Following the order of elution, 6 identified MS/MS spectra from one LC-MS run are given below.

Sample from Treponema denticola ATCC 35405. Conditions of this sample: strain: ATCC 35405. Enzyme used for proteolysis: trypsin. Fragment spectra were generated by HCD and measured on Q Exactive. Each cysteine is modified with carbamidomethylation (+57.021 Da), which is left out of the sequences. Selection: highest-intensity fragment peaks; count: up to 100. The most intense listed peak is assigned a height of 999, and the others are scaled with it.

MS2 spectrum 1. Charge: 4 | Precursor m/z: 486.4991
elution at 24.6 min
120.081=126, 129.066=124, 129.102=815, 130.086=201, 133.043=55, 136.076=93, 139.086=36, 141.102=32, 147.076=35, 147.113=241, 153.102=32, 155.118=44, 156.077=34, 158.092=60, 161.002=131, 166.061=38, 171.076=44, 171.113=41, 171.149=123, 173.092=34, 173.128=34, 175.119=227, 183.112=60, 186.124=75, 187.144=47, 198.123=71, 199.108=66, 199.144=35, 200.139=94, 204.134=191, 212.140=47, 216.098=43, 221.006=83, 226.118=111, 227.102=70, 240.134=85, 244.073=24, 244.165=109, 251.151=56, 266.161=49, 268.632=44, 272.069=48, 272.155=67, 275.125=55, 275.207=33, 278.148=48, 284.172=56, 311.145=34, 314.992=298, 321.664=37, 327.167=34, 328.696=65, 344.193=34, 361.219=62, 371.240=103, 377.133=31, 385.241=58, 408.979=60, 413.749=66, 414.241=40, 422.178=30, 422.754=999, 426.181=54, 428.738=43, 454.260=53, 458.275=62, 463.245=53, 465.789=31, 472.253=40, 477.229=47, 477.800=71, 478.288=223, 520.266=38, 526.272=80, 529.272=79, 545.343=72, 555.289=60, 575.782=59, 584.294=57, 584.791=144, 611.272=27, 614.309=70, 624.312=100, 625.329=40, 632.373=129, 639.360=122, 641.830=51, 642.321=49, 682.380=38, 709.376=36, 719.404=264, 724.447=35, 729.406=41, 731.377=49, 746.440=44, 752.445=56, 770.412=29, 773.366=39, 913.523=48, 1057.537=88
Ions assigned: 175.119 -> y1 | 545.343 -> y5 | 632.373 -> y6 | 719.404 -> y7 | 428.738 -> y8^2+ | 1057.537 -> y11 | 529.272 -> y11^2+ | 641.830 -> y13^2+ | 344.193 -> b3 | 472.253 -> b4 | 158.092 -> y1-NH3 | 520.266 -> y11-H2O^2+ | 584.294 -> y12-H2O^2+ | 584.791 -> y12-NH3^2+ | 240.134 -> b2-NH3 | 120.081 -> b2-H2O^2+ | 327.167 -> b3-NH3 | 555.289 -> b5-H2O | 278.148 -> b5-H2O^2+ | 642.321 -> b6-H2O | 321.664 -> b6-H2O^2+
Leading candidate: KQSQTSPQGSGHSSGSILR picked at isotope +1 0.99
Formula: C78H132N28O30; Monoisotopic mass: 1940.9664 Da; Measured neutral mass: 1941.967 Da (M+1 peak)

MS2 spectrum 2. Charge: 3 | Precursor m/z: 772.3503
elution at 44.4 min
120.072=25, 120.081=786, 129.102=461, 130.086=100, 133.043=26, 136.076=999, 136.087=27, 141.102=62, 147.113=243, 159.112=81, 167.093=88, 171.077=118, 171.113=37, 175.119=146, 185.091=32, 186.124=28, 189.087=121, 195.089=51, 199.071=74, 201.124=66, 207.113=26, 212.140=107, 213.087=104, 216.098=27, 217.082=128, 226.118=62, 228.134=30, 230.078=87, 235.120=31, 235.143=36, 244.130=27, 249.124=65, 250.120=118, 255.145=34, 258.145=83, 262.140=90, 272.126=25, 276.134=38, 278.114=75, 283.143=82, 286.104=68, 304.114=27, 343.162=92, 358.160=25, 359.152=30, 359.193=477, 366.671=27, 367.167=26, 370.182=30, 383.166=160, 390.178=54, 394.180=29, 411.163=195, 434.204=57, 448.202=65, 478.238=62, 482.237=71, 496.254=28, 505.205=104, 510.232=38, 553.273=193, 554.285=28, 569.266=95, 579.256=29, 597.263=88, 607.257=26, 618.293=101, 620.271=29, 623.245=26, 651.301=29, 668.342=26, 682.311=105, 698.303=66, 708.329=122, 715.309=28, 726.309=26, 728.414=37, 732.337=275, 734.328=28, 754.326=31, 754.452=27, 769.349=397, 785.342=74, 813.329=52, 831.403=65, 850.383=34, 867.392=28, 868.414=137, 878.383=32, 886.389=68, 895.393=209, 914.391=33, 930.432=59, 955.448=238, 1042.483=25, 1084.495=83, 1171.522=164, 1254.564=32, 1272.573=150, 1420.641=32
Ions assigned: 147.113 -> y1 | 262.140 -> y2 | 359.193 -> y3 | 496.254 -> y4 | 553.273 -> y5 | 682.311 -> y6 | 769.349 -> y7 | 868.414 -> y8 | 955.448 -> y9 | 1084.495 -> y10 | 1171.522 -> y11 | 1272.573 -> y12 | 276.134 -> b2 | 390.178 -> b3 | 505.205 -> b4 | 618.293 -> b5 | 732.337 -> b6 | 366.671 -> b6^2+ | 895.393 -> b7 | 448.202 -> b7^2+ | 1042.483 -> b8 | 129.102 -> y1-H2O | 130.086 -> y1-NH3 | 244.130 -> y2-H2O | 478.238 -> y4-H2O | 1254.564 -> y12-H2O | 212.140 -> b2-CH4SO | 715.309 -> b6-NH3 | 358.160 -> b6-NH3^2+ | 831.403 -> b7-CH4SO | 878.383 -> b7-NH3 | 607.257 -> b10-NH3^2+ | 167.093 -> int GH-CO | 171.077 -> int TS-H2O | 185.091 -> int PD-CO | 189.087 -> int TS | 195.089 -> int GH | 199.071 -> int SE-H2O | 213.087 -> int PD | 217.082 -> int SE | 228.134 -> int IN | 230.078 -> int ND | 235.120 -> int HP | 249.124 -> int FT | 250.120 -> int NY-CO | 278.114 -> int NY | 286.104 -> int SES-H2O | 304.114 -> int SES | 343.162 -> int NDI | 411.163 -> int SEGH | 120.081 -> F immonium | 136.076 -> Y immonium
Leading candidate: M[+15.9949]KNDINYFTSESVSEGHPDK picked at isotope +1 0.99
Formula: C98H148N26O37S; Monoisotopic mass: 2313.0219 Da; Measured neutral mass: 2314.029 Da (M+1 peak)

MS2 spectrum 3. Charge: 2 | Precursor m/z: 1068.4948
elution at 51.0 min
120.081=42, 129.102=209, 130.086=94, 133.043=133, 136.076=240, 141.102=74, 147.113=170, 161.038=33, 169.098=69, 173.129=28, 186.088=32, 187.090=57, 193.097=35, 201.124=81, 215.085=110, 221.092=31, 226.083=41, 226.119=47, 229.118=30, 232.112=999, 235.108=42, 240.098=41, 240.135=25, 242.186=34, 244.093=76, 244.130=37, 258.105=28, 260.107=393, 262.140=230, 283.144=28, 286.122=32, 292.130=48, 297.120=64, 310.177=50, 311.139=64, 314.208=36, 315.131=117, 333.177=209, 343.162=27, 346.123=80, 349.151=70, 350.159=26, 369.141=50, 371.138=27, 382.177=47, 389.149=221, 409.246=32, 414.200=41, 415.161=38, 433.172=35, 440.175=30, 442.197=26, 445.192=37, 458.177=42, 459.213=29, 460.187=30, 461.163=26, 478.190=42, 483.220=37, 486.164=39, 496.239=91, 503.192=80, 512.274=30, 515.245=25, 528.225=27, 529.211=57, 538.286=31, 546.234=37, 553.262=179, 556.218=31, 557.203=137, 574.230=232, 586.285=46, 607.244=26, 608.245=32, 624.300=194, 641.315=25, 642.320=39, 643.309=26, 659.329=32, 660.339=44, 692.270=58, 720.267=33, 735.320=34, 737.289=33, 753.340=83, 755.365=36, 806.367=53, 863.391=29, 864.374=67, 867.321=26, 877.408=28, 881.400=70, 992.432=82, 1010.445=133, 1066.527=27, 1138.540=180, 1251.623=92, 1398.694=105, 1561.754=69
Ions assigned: 147.113 -> y1 | 262.140 -> y2 | 333.177 -> y3 | 496.239 -> y4 | 553.262 -> y5 | 624.300 -> y6 | 753.340 -> y7 | 881.400 -> y8 | 1010.445 -> y9 | 1138.540 -> y10 | 1251.623 -> y11 | 1398.694 -> y12 | 1561.754 -> y13 | 260.107 -> b2 | 389.149 -> b3 | 503.192 -> b4 | 574.230 -> b5 | 737.289 -> b6 | 129.102 -> y1-H2O | 130.086 -> y1-NH3 | 244.130 -> y2-H2O | 863.391 -> y8-H2O | 864.374 -> y8-NH3 | 992.432 -> y9-H2O | 371.138 -> b3-H2O | 486.164 -> b4-NH3 | 556.218 -> b5-H2O | 557.203 -> b5-NH3 | 720.267 -> b6-NH3 | 133.043 -> a1 | 232.112 -> a2 | 546.234 -> a5 | 186.088 -> int NA | 193.097 -> int GY-CO | 201.124 -> int VE-CO | 221.092 -> int GY | 226.083 -> int EN-H2O | 229.118 -> int VE | 235.108 -> int AY | 242.186 -> int IK | 244.093 -> int EN | 283.144 -> int YF-CO | 292.130 -> int AGY | 297.120 -> int ENA-H2O | 311.139 -> int YF | 315.131 -> int ENA | 343.162 -> int VEN | 349.151 -> int NAY | 382.177 -> int AYF | 414.200 -> int VENA | 478.190 -> int ENAY | 515.245 -> int KEQE | 120.081 -> F immonium | 136.076 -> Y immonium
Leading candidate: CVENAYFIKEQEAGYADK picked at isotope +1 0.99
Formula: C94H139N23O32S; Monoisotopic mass: 2133.9677 Da; Measured neutral mass: 2134.975 Da (M+1 peak)

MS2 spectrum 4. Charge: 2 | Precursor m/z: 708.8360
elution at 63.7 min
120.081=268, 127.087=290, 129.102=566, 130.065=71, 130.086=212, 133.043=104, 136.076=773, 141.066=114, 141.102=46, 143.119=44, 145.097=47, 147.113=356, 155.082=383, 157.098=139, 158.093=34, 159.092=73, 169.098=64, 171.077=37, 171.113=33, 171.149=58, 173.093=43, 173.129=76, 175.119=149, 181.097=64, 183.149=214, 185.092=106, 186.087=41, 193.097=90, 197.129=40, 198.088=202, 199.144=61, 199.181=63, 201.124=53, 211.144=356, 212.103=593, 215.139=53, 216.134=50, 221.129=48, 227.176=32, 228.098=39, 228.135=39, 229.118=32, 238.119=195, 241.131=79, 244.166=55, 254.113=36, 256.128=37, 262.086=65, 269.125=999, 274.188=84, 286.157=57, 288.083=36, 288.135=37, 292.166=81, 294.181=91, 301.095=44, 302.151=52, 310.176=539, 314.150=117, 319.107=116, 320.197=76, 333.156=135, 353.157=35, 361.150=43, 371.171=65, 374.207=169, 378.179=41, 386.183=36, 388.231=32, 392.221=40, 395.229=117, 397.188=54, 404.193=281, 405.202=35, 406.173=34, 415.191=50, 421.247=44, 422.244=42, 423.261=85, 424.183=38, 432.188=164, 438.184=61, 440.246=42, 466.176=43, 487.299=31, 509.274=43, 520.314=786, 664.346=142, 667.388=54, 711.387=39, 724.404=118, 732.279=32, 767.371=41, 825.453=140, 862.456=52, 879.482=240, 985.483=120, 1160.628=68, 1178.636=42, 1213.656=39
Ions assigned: 147.113 -> y1 | 310.176 -> y2 | 423.261 -> y3 | 520.314 -> y4 | 667.388 -> y5 | 724.404 -> y6 | 825.453 -> y7 | 985.483 -> y8 | 155.082 -> b2 | 212.103 -> b3 | 269.125 -> b4 | 432.188 -> b5 | 129.102 -> y1-H2O | 130.086 -> y1-NH3 | 292.166 -> y2-H2O | 732.279 -> b8-H2O | 127.087 -> a2 | 241.131 -> a4 | 404.193 -> a5 | 183.149 -> int PL-CO | 211.144 -> int PL | 262.086 -> int CT | 301.095 -> int CTG-H2O | 302.151 -> int GFP | 319.107 -> int CTG | 374.207 -> int PLY | 466.176 -> int CTGF | 120.081 -> F immonium | 133.043 -> C(cam) immonium | 136.076 -> Y immonium
Leading candidate: [+26.0157]-AGGGYCTGFPLYK 0.90
Monoisotopic mass: 1415.6544 Da; Measured neutral mass: 1415.657 Da

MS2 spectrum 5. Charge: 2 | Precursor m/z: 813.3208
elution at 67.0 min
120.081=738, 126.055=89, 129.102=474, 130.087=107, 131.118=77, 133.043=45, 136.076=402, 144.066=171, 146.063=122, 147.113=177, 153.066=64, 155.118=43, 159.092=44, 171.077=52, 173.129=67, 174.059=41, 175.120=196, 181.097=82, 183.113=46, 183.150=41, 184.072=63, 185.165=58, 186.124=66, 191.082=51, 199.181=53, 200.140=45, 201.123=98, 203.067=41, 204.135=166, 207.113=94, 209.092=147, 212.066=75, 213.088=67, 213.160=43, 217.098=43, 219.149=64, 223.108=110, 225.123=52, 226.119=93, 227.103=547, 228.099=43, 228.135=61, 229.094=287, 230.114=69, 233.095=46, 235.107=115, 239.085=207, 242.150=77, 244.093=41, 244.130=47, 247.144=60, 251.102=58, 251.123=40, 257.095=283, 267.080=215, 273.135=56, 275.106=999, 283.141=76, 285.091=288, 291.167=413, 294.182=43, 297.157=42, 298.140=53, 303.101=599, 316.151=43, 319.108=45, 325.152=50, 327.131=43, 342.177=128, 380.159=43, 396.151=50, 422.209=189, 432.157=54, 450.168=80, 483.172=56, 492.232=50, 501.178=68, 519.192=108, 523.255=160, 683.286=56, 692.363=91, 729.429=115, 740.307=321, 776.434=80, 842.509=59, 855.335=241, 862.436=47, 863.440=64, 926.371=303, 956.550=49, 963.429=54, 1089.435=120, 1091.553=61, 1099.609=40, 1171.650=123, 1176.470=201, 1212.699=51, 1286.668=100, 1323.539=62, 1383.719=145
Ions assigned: 147.113 -> y1 | 204.135 -> y2 | 291.167 -> y3 | 422.209 -> y4 | 523.255 -> y5 | 683.286 -> y6 | 740.307 -> y7 | 855.335 -> y8 | 926.371 -> y9 | 1089.435 -> y10 | 1176.470 -> y11 | 1323.539 -> y12 | 303.101 -> b2 | 450.168 -> b3 | 129.102 -> y1-H2O | 130.087 -> y1-NH3 | 186.124 -> y2-H2O | 285.091 -> b2-H2O | 432.157 -> b3-H2O | 519.192 -> b4-H2O | 275.106 -> a2 | 207.113 -> int FS-CO | 217.098 -> int FS-H2O | 223.108 -> int SY-CO | 233.095 -> int TM | 235.107 -> int FS | 244.093 -> int ADG | 251.102 -> int SY | 319.108 -> int GCT | 120.081 -> F immonium | 133.043 -> C(cam) immonium | 136.076 -> Y immonium
Leading candidate: [+26.0157]-EM[+15.9949]FSYADGCTMSGK 0.85 or none of these 0.15
Monoisotopic mass: 1624.6208 Da; Measured neutral mass: 1624.627 Da

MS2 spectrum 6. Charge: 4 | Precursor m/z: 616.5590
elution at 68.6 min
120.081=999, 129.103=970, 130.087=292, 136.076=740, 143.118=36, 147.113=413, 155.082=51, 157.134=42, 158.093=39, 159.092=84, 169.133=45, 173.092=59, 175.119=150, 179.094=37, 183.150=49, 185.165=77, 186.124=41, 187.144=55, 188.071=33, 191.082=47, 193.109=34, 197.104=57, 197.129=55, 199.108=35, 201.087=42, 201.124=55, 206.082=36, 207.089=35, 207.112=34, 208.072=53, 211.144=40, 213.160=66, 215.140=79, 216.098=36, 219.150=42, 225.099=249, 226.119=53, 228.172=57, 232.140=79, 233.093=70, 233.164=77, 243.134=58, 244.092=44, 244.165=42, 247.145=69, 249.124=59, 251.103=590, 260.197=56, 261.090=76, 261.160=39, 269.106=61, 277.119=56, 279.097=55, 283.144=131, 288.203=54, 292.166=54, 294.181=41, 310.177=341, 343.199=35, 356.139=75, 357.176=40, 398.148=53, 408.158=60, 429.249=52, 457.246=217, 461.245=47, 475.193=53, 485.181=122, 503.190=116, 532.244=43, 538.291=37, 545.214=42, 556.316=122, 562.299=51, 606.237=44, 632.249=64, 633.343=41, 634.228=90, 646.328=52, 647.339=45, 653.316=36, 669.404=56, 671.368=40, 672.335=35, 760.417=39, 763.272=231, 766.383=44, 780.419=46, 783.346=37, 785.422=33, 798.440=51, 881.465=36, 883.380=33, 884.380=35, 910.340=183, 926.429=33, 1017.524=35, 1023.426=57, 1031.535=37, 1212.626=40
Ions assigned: 147.113 -> y1 | 310.177 -> y2 | 457.246 -> y3 | 556.316 -> y4 | 669.404 -> y5 | 798.440 -> y6 | 1212.626 -> y10 | 279.097 -> b2 | 503.190 -> b4 | 634.228 -> b5 | 763.272 -> b6 | 910.340 -> b7 | 1023.426 -> b8 | 129.103 -> y1-H2O | 130.087 -> y1-NH3 | 292.166 -> y2-H2O | 261.090 -> b2-H2O | 485.181 -> b4-H2O | 251.103 -> a2 | 475.193 -> a4 | 606.237 -> a5 | 185.165 -> int IV-CO | 186.124 -> int GK | 197.104 -> int SH-CO | 207.089 -> int SH-H2O | 213.160 -> int IV | 215.140 -> int EL-CO | 216.098 -> int NE-CO | 219.150 -> int VF-CO | 225.099 -> int SH | 228.172 -> int VK | 233.164 -> int FI-CO | 243.134 -> int EL | 244.092 -> int NE | 247.145 -> int VF | 249.124 -> int EF-CO | 261.160 -> int FI | 269.106 -> int HM | 277.119 -> int EF | 343.199 -> int VKD | 356.139 -> int SHM | 357.176 -> int NEL | 398.148 -> int HME | 408.158 -> int MEF | 429.249 -> int KDGK | 120.081 -> F immonium | 136.076 -> Y immonium
Leading candidate: DYSHMEFIVKDGKNELVFYK picked at isotope +1 0.99
Formula: C114H168N26O33S; Monoisotopic mass: 2461.1988 Da; Measured neutral mass: 2462.207 Da (M+1 peak)